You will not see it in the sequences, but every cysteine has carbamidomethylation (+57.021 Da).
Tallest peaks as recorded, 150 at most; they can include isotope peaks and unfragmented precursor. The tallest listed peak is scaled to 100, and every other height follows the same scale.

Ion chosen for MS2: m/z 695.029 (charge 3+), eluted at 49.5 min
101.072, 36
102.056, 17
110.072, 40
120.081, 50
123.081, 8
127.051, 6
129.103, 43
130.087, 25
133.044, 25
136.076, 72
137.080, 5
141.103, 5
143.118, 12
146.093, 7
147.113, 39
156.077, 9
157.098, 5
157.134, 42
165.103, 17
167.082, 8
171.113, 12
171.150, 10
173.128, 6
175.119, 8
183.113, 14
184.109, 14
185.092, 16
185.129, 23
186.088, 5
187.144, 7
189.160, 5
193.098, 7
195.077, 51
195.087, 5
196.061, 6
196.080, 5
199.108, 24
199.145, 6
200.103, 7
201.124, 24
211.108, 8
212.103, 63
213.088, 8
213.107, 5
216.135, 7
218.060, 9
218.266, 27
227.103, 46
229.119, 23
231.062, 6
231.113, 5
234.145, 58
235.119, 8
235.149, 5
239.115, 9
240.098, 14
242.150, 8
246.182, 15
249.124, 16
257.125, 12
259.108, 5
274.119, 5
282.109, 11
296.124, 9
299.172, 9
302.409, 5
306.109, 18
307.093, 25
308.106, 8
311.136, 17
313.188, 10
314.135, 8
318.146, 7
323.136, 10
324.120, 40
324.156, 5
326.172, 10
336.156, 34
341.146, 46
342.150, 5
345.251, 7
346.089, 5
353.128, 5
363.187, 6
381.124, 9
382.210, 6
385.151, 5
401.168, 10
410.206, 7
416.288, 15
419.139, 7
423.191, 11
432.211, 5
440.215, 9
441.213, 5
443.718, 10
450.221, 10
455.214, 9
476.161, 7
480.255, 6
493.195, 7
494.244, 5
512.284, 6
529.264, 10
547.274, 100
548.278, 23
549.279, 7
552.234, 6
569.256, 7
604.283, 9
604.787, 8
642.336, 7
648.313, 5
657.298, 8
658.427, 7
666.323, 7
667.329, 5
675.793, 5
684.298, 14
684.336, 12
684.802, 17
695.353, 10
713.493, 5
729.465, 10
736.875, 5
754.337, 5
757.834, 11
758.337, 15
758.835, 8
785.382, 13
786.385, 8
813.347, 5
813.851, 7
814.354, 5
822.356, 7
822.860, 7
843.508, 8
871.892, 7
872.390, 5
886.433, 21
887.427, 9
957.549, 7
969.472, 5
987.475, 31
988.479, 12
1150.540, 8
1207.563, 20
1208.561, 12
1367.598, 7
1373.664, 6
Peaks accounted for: imm Q = 101.072 | y1-H2O = 129.103 | y1-NH3 = 130.087 | y1 = 147.113 | a2 = 157.134 | y3 2+ = 173.128 | b2 = 185.129 | y2 = 246.182 | b3 = 313.188 | y3 = 345.251 | y4 = 416.288 | b5 = 512.284 | y5 = 658.427 | y6 = 729.465 | y13 2+ = 736.875 | y7 = 843.508 | y8 = 957.549 | y12 = 1373.664
Ranked matches:
1. ALQQAVVDDDANNAK[GG]AVVK (0.90)
PTMs: a diglycine remnant of ubiquitin on K15
Monoisotopic mass: 2082.0705 Da
Intensity explained: 15%
Bond coverage: 13 of 18
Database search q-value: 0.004
Protein: CD81 antigen (CD81, P60033)
Position in protein: 130-148
Observed mass: 2082.065 Da

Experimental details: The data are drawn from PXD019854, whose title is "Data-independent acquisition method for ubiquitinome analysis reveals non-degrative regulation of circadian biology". The specimen is from Homo sapiens. The study develops a data-independent acquisition workflow for antibody-enriched diGly (ubiquitin remnant) peptides and applies it to TNF signaling and the circadian ubiquitinome in human cell lines. Protease used: trypsin. Acquisition details: instrument Q Exactive, fragmentation HCD.